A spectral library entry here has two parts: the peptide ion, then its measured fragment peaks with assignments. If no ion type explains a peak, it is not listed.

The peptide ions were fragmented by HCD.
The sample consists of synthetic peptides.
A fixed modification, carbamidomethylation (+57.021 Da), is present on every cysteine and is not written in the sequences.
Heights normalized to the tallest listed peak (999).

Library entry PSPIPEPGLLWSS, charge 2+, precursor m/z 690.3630
```
159.092[239] <Imm-W>
193.082[273] <y2>
264.134[101] <b3-H2O>
300.170[97] <internal LW>
367.232[215] <a4>
379.161[180] <y3>
395.228[879] <b4>
492.248[97] <y4>
605.324[199] <y5>
621.323[811] <b6>
681.364[183] <p-H2O²⁺>
681.854[105] <p-NH3²⁺>
759.403[983] <y7>
888.478[328] <b9>
985.497[999] <y9>
1001.566[628] <b10>
1187.638[334] <b11>
```
Confidence: 0.99

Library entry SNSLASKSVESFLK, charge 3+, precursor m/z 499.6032
```
120.081[64] <Imm-F>
129.102[106] <y1-H2O>
147.113[63] <y1>
173.128[36] <internal SL-CO>
174.087[40] <a2>
185.055[73] <b2-NH3>
201.123[36] <internal SL>
202.082[274] <b2>
260.196[31] <y2>
271.104[71] <b3-H2O>
289.114[85] <b3>
385.170[34] <b4-NH3>
469.272[67] <y8²⁺>
493.600[219] <p-H2O³⁺>
494.299[60] <y4>
512.787[161] <y9²⁺>
539.300[54] <y10-H2O²⁺>
548.305[791] <y10²⁺>
604.847[285] <y11²⁺>
623.338[164] <y5>
639.357[134] <y12-H2O²⁺>
648.363[999] <y12²⁺>
696.377[40] <y13-H2O²⁺>
696.874[74] <y13-NH3²⁺>
705.385[109] <y13²⁺>
722.408[48] <y6>
809.439[160] <y7>
1024.572[39] <y9>
1095.604[32] <y10>
```
Confidence: 0.99